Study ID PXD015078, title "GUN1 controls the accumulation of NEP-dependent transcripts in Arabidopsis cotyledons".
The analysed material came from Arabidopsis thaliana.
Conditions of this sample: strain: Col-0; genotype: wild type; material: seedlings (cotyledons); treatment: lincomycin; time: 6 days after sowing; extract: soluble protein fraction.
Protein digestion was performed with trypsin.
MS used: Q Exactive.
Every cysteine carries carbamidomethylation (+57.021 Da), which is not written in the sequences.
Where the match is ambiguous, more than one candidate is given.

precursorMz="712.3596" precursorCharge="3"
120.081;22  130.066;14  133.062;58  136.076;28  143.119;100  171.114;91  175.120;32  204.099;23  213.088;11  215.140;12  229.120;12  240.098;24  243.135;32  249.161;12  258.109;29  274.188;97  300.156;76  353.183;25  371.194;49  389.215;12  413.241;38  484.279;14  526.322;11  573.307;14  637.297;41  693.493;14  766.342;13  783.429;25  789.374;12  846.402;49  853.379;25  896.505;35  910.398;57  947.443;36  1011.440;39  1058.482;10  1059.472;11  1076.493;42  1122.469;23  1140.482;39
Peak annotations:
175.12,y1 +R
274.19,y2 +V
389.22,y3 +D
637.30,y5 +TM(+15.99)
766.34,y6 +E
853.38,y7 +S
910.40,y8 +G
1011.44,y9 +T
1140.48,y10 +E
171.11,b2 +AV
300.16,b3 +E
413.24,b4 +I
526.32,b5 +L
783.43,b7 +EQ
896.51,b8 +L
789.37,y7-CH4SO
846.40,y8-CH4SO
947.44,y9-CH4SO
1076.49,y10-CH4SO
1122.47,y10-H2O
143.12,a2
215.14,internal EI-CO
229.12,internal VE
240.10,internal EQ-H2O
243.14,internal EI
258.11,internal EQ
353.18,internal LEQ-H2O
371.19,internal LEQ
484.28,internal ILEQ
Top candidate: AVEILEQLVETGSETM(+15.99)DVR
Probability correct: 0.99
Calculated mass: 2134.0464 Da
Precursor error: +5.0 ppm
Backbone bonds with an ion: 15 of 18
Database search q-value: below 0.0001
From protein: T-complex protein 1 subunit theta (CCT8, Q94K05)
Location: 139-157
Taxon: Arabidopsis thaliana
Precursor neutral mass: 2134.057 Da
Residues the ladder does not order: A1-V2, E6-Q7, T15-M16